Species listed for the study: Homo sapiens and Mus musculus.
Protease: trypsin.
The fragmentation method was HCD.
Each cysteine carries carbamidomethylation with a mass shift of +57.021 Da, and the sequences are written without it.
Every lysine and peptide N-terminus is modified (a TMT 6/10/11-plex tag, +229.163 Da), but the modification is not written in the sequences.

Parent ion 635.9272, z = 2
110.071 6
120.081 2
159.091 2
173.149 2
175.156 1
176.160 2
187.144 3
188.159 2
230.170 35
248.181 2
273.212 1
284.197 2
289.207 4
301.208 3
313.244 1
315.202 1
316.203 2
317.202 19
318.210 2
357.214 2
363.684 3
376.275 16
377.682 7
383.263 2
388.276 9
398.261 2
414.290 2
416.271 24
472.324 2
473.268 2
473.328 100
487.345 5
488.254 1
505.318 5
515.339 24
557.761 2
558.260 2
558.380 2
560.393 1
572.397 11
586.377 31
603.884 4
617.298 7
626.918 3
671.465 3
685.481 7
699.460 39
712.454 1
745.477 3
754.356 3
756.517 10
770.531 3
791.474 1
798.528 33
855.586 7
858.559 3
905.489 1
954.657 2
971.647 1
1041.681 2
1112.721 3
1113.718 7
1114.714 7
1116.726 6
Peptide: SVVALVPK
Confidence: 0.99
Other contenders: none in contention
Modified residues: only the fixed ones | Elemental formula: C54[13C]8H109N11[15N]2O14 | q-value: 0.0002 | Observed mass: 1269.840 Da
Annotation:
* 473.33 = y2
* 699.46 = b5
* 230.17 = whole tag
* 798.53 = b6
* 586.38 = b4
* 416.27 = b2
* 515.34 = b3
* 317.20 = b1
* 376.28 = y1
* 572.40 = y3
* 756.52 = y5
* 388.28 = a2
* 855.59 = y6
* 685.48 = y4
* 487.35 = a3
* 289.21 = a1
* 671.47 = a5
* 770.53 = a6
* 626.92 = precursor-H2O²⁺
* 954.66 = y7
* 398.26 = b2-H2O
* 284.20 = internal-VAL
* 558.38 = a4
* 383.26 = internal-VVAL